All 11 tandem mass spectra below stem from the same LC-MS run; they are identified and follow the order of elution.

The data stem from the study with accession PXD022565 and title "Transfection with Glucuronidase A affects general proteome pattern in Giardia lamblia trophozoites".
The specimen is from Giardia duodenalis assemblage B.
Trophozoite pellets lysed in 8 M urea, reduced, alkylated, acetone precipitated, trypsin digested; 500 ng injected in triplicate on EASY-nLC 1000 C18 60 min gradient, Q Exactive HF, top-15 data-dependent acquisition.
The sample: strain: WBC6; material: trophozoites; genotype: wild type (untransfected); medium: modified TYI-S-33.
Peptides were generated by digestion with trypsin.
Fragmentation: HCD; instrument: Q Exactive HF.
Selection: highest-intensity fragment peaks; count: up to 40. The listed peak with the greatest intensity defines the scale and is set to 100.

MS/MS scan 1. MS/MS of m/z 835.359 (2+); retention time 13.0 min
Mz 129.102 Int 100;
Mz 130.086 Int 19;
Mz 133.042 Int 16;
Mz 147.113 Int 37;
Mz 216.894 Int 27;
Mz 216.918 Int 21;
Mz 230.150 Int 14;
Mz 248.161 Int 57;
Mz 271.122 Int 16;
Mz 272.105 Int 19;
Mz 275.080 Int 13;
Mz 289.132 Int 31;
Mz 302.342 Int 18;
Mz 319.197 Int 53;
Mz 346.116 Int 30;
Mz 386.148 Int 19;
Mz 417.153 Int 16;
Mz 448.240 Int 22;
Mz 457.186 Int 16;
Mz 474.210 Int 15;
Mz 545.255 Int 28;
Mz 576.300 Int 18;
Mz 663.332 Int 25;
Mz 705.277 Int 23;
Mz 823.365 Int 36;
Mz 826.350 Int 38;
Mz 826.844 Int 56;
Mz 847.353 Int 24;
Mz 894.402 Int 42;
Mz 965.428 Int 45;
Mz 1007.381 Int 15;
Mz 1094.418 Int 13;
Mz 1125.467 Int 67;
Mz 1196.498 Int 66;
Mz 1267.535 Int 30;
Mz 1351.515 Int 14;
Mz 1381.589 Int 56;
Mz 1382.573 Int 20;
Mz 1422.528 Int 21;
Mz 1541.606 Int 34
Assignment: KC[+57.0215]NAAC[+57.0215]AAC[+57.0215]SGAEATK
Certainty: 0.99
Could also be: none in contention
Theoretical neutral mass: 1668.7018 Da | Bonds covered: 14 of 15 | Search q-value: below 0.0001 | Observed mass: 1668.703 Da
Peak identities: 129.102: y1-18, 1125.467: y11, 1196.498: y12, 248.161: y2, 826.844: p-17(2+), 1381.589: y14, 319.197: y3, 965.428: y10, 894.402: y9, 826.350: p-18(2+), 147.113: y1, 823.365: y8, 1541.606: y15, 289.132: b2, 346.116: int. C[+57.0215]NA, 1267.535: y13, 545.255: b5, 663.332: y7, 847.353: b8, 705.277: b6, 448.240: y4, 1422.528: b14, 130.086: y1-17, 386.148: b3-17, 272.105: b2-17, 576.300: y6, 271.122: b2-18, 457.186: b4-17, 417.153: int. C[+57.0215]NAA, 133.042: immonium C(cam), 474.210: b4, 1007.381: b9, 1351.515: b13, 230.150: y2-18, 1094.418: b10, 275.080: int. C[+57.0215]N

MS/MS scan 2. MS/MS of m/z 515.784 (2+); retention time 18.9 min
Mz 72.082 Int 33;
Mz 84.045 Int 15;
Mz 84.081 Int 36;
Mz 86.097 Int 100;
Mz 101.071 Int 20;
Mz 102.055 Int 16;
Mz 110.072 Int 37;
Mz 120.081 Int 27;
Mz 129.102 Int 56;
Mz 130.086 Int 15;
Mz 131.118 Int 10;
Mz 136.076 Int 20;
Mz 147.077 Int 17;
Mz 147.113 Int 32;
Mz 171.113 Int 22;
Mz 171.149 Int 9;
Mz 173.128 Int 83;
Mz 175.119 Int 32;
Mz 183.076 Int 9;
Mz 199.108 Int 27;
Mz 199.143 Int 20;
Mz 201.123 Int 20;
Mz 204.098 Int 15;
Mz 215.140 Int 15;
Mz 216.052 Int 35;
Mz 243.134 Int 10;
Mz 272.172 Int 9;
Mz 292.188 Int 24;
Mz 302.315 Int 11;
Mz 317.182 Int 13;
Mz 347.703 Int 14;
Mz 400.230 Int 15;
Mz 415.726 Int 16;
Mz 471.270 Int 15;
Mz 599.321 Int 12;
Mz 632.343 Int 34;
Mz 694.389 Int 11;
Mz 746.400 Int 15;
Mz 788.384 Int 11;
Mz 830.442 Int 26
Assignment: SIPTPEMKK
Certainty: 0.90
Could also be: none in contention
Theoretical neutral mass: 1029.5529 Da | Bonds covered: 3 of 8 | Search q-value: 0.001 | Observed mass: 1029.553 Da
Peak identities: 86.097: immonium L/I, 173.128: a2, 129.102: y1-18, 84.081: immonium K-17, 632.343: y5, 147.113: y1, 830.442: y7, 201.123: b2, 415.726: y7(2+), 102.055: immonium E, 130.086: y1-17, 84.045: immonium E-18

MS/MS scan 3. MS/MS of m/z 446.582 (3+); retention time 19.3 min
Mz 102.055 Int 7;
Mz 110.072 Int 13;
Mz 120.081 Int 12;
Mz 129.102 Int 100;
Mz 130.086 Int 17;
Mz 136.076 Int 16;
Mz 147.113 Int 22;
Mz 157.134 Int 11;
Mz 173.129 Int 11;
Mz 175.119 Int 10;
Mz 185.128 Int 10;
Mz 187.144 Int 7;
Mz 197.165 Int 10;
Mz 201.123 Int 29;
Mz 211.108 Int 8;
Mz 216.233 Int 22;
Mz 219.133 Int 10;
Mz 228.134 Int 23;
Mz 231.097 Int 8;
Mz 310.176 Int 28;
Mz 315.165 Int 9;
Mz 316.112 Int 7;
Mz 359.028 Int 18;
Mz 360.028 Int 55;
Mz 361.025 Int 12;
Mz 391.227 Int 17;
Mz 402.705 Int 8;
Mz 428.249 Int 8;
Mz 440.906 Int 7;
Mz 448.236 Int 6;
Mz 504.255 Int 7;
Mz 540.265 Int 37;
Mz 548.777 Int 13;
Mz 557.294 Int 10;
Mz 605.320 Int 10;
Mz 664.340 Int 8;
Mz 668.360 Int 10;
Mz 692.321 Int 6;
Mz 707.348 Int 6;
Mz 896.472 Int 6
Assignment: KLAEDLKTEYK
Certainty: 0.99
Could also be: none in contention
Theoretical neutral mass: 1336.7238 Da | Bonds covered: 8 of 10 | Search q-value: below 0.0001 | Observed mass: 1336.724 Da
Peak identities: 129.102: y1-18, 540.265: y4, 310.176: y2, 147.113: y1, 130.086: y1-17, 391.227: y6(2+), 136.076: immonium Y, 548.777: y9(2+), 668.360: y5, 605.320: y10(2+), 557.294: b5, 211.108: y3-18(2+), 504.255: y8-18(2+), 102.055: immonium E, 316.112: int. AED, 440.906: p-17(3+), 896.472: y7

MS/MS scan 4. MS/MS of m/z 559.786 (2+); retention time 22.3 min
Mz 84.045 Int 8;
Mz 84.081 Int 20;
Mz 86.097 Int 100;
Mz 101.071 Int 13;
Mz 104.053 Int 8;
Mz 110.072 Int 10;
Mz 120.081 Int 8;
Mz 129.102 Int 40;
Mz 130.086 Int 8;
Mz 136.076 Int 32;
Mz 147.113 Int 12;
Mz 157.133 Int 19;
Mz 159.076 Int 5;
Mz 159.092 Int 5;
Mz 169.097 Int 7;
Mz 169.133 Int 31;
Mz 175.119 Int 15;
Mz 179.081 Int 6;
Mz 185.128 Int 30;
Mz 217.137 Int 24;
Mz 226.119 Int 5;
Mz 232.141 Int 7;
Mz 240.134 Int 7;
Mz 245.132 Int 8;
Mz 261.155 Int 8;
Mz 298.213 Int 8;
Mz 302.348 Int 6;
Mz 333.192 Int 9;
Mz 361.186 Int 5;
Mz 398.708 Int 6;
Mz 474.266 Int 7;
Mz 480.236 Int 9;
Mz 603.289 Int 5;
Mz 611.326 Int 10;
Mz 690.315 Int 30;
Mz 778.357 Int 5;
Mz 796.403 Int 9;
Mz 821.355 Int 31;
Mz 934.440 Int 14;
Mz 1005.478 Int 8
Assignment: IAIMSNENAR
Certainty: 0.99
Could also be: none in contention
Theoretical neutral mass: 1117.5550 Da | Bonds covered: 6 of 9 | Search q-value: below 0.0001 | Observed mass: 1117.557 Da
Peak identities: 86.097: immonium L/I, 821.355: y7, 690.315: y6, 185.128: b2, 217.137: int. IM-28, 157.133: a2, 175.119: y1, 934.440: y8, 245.132: int. IM, 298.213: b3, 104.053: immonium M, 84.045: immonium E-18, 1005.478: y9, 603.289: y5

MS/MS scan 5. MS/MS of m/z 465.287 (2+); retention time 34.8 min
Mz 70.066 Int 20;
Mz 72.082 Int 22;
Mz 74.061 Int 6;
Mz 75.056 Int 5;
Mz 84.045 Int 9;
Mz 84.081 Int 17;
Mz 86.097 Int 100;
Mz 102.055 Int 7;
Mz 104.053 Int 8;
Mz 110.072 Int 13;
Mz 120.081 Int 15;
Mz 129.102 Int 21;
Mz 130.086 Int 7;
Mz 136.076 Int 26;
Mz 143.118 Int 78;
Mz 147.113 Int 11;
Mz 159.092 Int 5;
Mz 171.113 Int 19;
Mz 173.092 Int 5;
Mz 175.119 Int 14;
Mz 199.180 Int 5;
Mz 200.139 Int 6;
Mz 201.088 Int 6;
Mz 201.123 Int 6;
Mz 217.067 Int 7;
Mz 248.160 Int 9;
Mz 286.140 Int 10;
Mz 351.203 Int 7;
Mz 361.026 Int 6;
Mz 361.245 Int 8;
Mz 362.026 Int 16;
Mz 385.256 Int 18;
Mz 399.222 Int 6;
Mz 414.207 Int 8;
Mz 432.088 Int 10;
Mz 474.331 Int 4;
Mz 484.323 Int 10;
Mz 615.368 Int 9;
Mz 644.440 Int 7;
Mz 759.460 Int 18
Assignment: GIDGIILTK
Certainty: 0.99
Could also be: none in contention
Theoretical neutral mass: 928.5593 Da | Bonds covered: 6 of 8 | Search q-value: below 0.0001 | Observed mass: 928.559 Da
Peak identities: 86.097: immonium L/I, 143.118: a2, 129.102: y1-18, 171.113: b2, 759.460: y7, 84.081: immonium K-17, 147.113: y1, 286.140: b3, 248.160: y2, 361.245: y3, 644.440: y6, 130.086: y1-17, 74.061: immonium T, 399.222: int. IDGI, 474.331: y4

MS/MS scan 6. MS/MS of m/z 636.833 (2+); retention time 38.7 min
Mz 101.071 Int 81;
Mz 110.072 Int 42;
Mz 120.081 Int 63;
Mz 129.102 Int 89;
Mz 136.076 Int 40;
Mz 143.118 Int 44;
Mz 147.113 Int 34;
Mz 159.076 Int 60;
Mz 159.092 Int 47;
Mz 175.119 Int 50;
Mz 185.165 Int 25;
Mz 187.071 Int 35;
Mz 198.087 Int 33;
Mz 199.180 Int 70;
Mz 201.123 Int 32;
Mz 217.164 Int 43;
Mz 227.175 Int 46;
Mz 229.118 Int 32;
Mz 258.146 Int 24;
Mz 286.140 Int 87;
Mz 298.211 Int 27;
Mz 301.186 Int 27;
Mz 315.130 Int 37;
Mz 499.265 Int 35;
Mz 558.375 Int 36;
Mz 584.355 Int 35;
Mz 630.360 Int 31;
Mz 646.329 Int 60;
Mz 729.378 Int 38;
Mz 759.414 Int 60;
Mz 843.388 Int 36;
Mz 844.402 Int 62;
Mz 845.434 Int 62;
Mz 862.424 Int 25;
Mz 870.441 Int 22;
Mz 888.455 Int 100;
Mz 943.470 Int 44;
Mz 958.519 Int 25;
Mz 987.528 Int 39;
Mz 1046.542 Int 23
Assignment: GDIVEIFTGGHK
Certainty: 0.99
Could also be: none in contention
Theoretical neutral mass: 1271.6510 Da | Bonds covered: 6 of 11 | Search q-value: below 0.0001 | Observed mass: 1271.651 Da
Peak identities: 888.455: y8, 129.102: y1-18, 286.140: b3, 120.081: immonium F, 759.414: y7, 646.329: y6, 110.072: immonium H, 987.528: y9, 499.265: y5, 147.113: y1, 258.146: a3, 870.441: y8-18

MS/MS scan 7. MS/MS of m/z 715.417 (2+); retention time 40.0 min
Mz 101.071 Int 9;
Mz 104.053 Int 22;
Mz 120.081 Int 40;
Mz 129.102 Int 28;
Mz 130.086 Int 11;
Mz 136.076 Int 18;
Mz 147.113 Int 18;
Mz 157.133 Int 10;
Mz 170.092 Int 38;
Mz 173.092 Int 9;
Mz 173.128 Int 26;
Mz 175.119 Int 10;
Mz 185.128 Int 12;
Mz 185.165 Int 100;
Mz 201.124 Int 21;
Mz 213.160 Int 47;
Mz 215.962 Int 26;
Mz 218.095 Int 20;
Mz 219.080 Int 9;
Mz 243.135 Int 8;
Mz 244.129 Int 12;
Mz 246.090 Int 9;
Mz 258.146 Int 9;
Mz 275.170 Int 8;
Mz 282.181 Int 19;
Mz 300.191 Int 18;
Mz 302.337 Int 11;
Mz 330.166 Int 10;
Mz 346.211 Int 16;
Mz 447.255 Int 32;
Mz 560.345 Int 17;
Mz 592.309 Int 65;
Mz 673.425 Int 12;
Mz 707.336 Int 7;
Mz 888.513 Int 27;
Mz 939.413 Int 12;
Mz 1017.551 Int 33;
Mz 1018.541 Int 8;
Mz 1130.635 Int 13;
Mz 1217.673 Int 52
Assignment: IVSLESQLLTAQK
Certainty: 0.99
Could also be: none in contention
Theoretical neutral mass: 1428.8188 Da | Bonds covered: 10 of 12 | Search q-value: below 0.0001 | Observed mass: 1428.819 Da
Peak identities: 185.165: a2, 1217.673: y11, 213.160: b2, 1017.551: y9, 447.255: y4, 129.102: y1-18, 888.513: y8, 173.128: int. SL-28, 201.124: int. SL, 282.181: b3-18, 147.113: y1, 300.191: b3, 560.345: y5, 346.211: y3, 1130.635: y10, 673.425: y6, 130.086: y1-17, 330.166: int. SLE, 101.071: immonium Q, 173.092: int. TA, 258.146: y2-17, 275.170: y2, 243.135: int. LE

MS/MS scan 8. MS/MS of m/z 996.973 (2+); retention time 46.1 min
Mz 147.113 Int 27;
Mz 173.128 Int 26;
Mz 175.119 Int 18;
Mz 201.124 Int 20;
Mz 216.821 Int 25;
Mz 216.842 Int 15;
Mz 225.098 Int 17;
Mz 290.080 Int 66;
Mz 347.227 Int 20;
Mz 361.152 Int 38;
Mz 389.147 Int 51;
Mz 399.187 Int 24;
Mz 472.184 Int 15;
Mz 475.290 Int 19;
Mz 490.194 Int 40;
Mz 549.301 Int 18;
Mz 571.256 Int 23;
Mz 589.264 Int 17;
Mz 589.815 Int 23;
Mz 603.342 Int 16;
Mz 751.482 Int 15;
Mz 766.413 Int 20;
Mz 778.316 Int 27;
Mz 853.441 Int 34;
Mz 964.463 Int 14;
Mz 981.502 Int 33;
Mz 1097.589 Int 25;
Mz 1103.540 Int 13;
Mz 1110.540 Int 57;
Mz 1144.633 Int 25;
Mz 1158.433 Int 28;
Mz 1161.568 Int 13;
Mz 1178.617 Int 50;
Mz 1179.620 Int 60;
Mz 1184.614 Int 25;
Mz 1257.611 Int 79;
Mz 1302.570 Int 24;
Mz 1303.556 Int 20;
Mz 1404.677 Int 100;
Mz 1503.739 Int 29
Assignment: SLC[+57.0215]EVFFEQSYQQSLK
Certainty: 0.99
Could also be: none in contention
Theoretical neutral mass: 1991.9299 Da | Bonds covered: 13 of 15 | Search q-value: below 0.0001 | Observed mass: 1991.931 Da
Peak identities: 1404.677: y11, 1257.611: y10, 290.080: int. C[+57.0215]E, 1110.540: y9, 389.147: int. C[+57.0215]EV, 490.194: b4, 361.152: b3, 853.441: y7, 981.502: y8, 1503.739: y12, 147.113: y1, 173.128: a2, 571.256: b5-18, 766.413: y6, 347.227: y3, 201.124: b2, 475.290: y4, 589.264: b5, 603.342: y5, 472.184: b4-18, 964.463: y8-17

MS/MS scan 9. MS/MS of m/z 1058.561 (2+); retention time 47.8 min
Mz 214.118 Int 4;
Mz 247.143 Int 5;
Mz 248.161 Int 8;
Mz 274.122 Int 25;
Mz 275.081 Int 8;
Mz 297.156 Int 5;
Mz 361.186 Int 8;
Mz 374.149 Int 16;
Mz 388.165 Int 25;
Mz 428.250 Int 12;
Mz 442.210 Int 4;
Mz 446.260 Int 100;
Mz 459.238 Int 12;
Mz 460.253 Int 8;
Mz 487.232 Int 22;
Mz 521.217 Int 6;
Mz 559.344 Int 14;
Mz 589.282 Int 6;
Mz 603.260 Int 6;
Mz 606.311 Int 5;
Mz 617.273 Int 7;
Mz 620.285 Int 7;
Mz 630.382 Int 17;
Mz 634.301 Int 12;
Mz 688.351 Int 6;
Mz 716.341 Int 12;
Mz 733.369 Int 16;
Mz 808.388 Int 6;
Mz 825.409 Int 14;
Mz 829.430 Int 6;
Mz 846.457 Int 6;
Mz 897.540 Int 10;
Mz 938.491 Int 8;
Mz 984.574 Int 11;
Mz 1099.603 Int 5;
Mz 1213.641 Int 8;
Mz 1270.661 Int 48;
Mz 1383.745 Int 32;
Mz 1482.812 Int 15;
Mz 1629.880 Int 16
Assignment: LC[+57.0215]NVFVIGNDSPAVAIPTTK
Certainty: 0.99
Could also be: none in contention
Theoretical neutral mass: 2115.1034 Da | Bonds covered: 14 of 19 | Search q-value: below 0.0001 | Observed mass: 2115.107 Da
Peak identities: 446.260: y4, 1270.661: y13, 1383.745: y14, 388.165: b3, 274.122: b2, 487.232: b4, 630.382: y6, 374.149: int. C[+57.0215]NV, 733.369: b6, 1629.880: y16, 1482.812: y15, 559.344: y5, 459.238: a4, 716.341: b6-17, 428.250: y4-18, 634.301: b5, 984.574: y10, 897.540: y9, 460.253: int. NVFV, 1213.641: y12, 248.161: y2, 275.081: int. C[+57.0215]N, 361.186: int. NVF, 617.273: b5-17, 846.457: b7, 521.217: int. C[+57.0215]NVF, 829.430: b7-17, 1099.603: y11, 247.143: int. VF, 214.118: int. NV

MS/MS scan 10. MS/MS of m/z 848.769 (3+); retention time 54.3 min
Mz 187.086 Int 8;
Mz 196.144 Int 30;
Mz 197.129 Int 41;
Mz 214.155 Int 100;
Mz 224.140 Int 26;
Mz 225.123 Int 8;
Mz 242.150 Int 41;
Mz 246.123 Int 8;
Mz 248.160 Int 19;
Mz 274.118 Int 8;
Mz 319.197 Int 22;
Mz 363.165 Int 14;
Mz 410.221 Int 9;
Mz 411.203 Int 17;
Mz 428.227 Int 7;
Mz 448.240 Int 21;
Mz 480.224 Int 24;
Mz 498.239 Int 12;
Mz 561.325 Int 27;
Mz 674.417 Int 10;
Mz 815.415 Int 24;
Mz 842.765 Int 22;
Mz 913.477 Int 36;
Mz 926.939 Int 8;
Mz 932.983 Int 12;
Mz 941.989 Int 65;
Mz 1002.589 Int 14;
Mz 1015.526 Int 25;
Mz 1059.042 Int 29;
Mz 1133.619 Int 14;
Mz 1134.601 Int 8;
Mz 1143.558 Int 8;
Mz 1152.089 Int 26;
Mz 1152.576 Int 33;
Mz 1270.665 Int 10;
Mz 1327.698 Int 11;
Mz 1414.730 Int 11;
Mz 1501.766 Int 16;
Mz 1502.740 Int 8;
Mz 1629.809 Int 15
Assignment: QIWSFGPVGASSGHMTNLILEATK
Certainty: 0.99
Could also be: none in contention
Theoretical neutral mass: 2543.2842 Da | Bonds covered: 17 of 23 | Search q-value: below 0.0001 | Observed mass: 2543.285 Da
Peak identities: 214.155: a2, 941.989: y19(2+), 197.129: int. PV, 242.150: b2, 913.477: y18(2+), 1059.042: y21(2+), 561.325: y5, 1152.089: y22(2+), 224.140: b2-18, 1015.526: y20(2+), 815.415: y16(2+), 319.197: y3, 842.765: p-18(3+), 448.240: y4, 248.160: y2, 411.203: b3-17, 1501.766: y14, 1629.809: y16, 1002.589: y9, 1133.619: y10, 498.239: b4-17, 932.983: y19-18(2+), 1327.698: y12, 1414.730: y13, 674.417: y6, 1270.665: y11, 410.221: b3-18, 1143.558: y22-17(2+), 274.118: int. WS, 246.123: int. WS-28, 225.123: b2-17, 926.939: b18-18(2+), 428.227: b3

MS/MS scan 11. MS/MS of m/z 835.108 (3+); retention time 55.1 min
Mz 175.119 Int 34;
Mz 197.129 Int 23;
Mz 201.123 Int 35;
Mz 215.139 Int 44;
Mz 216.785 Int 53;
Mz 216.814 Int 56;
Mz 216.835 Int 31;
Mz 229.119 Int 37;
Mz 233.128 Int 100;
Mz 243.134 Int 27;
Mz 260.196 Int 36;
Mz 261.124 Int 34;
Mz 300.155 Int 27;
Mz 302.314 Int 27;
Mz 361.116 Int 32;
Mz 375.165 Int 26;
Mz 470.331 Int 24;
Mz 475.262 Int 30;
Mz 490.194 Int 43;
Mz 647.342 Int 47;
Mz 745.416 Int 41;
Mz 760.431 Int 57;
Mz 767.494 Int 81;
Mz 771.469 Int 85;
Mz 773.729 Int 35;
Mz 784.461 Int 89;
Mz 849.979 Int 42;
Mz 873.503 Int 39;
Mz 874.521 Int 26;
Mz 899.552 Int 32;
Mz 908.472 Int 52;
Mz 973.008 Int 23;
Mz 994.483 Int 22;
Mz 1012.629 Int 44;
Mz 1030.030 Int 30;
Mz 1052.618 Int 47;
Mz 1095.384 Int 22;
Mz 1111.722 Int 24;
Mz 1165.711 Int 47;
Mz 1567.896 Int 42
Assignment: LAPYNDMMPDMIVLKPVDTVIK
Certainty: 0.90
Could also be: none in contention
Theoretical neutral mass: 2502.2936 Da | Bonds covered: 10 of 21 | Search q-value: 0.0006 | Observed mass: 2502.302 Da
Peak identities: 784.461: y14(2+), 771.469: y7, 1012.629: y9, 490.194: int. PYND, 1567.896: y14, 849.979: y15(2+), 260.196: y2, 773.729: y20(3+), 899.552: y8, 361.116: int. NDM, 1030.030: y18(2+), 375.165: int. PYN, 1111.722: y10, 973.008: y17(2+)